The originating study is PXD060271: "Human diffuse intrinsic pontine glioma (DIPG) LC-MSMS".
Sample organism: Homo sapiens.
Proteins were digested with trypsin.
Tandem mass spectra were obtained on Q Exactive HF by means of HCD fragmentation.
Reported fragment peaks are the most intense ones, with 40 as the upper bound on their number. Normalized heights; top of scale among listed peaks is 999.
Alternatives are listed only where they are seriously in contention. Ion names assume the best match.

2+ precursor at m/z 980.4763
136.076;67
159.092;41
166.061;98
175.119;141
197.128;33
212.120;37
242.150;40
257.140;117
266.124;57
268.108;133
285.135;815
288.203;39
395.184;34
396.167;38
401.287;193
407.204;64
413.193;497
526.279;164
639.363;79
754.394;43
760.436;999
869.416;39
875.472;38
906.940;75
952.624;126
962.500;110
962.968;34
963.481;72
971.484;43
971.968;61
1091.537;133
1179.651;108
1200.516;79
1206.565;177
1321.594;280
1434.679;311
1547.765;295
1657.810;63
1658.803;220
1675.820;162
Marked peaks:
175.119 → y(1)
288.203 → y(2)
401.287 → y(3)
760.436 → y(6)
962.500 → y(8)
1091.537 → y(9)
1206.565 → y(10)
1321.594 → y(11)
1434.679 → y(12)
1547.765 → y(13)
1675.820 → y(14)
906.940 → y(15) 2+
285.135 → b(2)
413.193 → b(3)
526.279 → b(4)
639.363 → b(5)
754.394 → b(6)
869.416 → b(7)
1200.516 → b(10)
1657.810 → y(14)-H2O
1658.803 → y(14)-NH3
395.184 → b(3)-H2O
396.167 → b(3)-NH3
257.140 → a(2)
971.968 → precursor-NH3 2+
242.150 → internal QL
266.124 → internal HQ
Proposed sequence: FHQLLDDESDPFDILR, 99%
Modifications: none | Chemical formula: C88H130N22O29 | Calculated monoisotopic mass: 1958.9374 Da | Mass error: +0.3 ppm | Backbone bonds with an ion: 12 of 15 | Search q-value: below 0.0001 | Protein match: Intracellular hyaluronan-binding protein 4 (HABP4, Q5JVS0) | Species: Homo sapiens | Residues whose order the peaks leave open: S9-D10, P11-D13